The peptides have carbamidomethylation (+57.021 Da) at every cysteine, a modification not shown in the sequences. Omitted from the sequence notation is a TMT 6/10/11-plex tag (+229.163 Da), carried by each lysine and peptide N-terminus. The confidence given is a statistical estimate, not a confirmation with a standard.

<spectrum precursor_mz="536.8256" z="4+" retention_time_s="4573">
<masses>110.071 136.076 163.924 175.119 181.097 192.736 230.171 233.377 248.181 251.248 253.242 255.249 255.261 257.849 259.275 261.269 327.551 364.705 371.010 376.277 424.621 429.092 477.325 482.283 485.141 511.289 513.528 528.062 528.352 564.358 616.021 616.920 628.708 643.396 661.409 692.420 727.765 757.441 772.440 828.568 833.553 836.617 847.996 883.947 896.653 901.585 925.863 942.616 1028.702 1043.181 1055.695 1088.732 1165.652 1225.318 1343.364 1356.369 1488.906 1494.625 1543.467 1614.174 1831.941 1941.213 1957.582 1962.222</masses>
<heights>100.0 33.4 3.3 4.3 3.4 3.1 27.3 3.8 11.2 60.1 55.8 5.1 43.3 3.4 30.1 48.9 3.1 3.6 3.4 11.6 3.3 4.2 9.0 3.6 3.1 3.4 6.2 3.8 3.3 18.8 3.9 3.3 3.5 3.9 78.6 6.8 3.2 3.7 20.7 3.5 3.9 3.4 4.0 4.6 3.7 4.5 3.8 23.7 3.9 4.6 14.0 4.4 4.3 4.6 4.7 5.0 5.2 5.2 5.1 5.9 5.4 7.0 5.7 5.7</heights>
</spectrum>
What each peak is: 110.071 (H immonium) | 136.076 (Y immonium) | 230.171 (cleaved tag) | 376.277 (y1) | 477.325 (y2) | 528.352 (b6^2+) | 564.358 (y3) | 643.396 (y4-H2O) | 661.409 (y4) | 772.440 (y5-NH3) | 828.568 (b4) | 942.616 (b5) | 1055.695 (b6)
Proposed sequence: KAIGNIHYQPSTK (99%)
Chemical formula: C89[13C]12H165N22[15N]3O25; Source protein: Amine oxidase domain-containing protein (MGAL_10B084711, A0A8B6G0H6); Location: 412-424; Order not fixed by the main ion series: K1-G4, H7-Q9

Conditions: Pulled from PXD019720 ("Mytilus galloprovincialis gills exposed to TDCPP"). The sample was taken from Mytilus galloprovincialis. Sample conditions: run type: fraction series; material: gills; mixed conditions: control, solvent control (acetone) and TDCPP 10 µg/L at 7 and 28 days; extract: high pH reversed-phase peptide fraction; fraction: fraction 8. Proteins were proteolysed with trypsin. These spectra were measured on LTQ Orbitrap Elite.